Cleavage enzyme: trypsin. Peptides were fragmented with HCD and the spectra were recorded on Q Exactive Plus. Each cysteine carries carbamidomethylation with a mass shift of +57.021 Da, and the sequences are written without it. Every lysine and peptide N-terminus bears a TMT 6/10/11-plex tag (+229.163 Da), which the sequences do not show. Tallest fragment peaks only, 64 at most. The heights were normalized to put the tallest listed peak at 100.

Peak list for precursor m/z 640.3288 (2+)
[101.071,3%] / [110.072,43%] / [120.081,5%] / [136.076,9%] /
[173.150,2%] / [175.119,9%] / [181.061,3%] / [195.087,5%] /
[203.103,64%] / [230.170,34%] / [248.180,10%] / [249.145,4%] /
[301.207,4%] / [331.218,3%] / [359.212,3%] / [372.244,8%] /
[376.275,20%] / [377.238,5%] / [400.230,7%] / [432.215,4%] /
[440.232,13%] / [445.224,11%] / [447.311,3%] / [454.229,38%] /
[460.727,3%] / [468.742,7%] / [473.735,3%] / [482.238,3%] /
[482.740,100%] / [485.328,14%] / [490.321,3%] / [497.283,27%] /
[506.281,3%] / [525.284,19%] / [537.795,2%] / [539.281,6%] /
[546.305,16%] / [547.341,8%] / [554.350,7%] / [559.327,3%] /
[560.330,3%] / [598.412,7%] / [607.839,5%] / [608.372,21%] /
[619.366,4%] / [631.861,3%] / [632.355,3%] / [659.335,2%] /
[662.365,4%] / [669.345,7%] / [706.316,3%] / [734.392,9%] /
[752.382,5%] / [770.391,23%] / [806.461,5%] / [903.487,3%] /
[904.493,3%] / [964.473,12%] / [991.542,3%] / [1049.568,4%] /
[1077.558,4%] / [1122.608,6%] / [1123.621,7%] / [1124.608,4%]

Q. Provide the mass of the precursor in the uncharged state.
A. Subtract 1.00728 from the m/z and multiply the result by 2: 1278.643 Da.

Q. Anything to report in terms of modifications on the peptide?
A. No modifications to list.

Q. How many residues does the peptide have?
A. Number of residues: 9.

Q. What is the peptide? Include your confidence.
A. {"EFYTHGIPS": "confident, 98%"}

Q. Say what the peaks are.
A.
b6++: 482.740
y2: 203.103
H immonium: 110.072
b5++: 454.229
intact tag: 230.170
b4: 770.391
b6: 964.473
b5-H2O++: 445.224
Y immonium: 136.076
b3: 669.345
b7++: 539.281
internal-HG: 195.087
b4-H2O: 752.382
F immonium: 120.081
b7: 1077.558
a7: 1049.568
b6-H2O++: 473.735
b1: 359.212
b2: 506.281
a1: 331.218

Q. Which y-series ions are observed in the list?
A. y2.

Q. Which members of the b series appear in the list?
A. b1, b2, b3, b4, b5, b6 and b7.

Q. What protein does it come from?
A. P-type Cu(2+) transporter (DQK91_02300, A0A6P1ZLV6), residues 234 to 242 (shared; other genes: 1).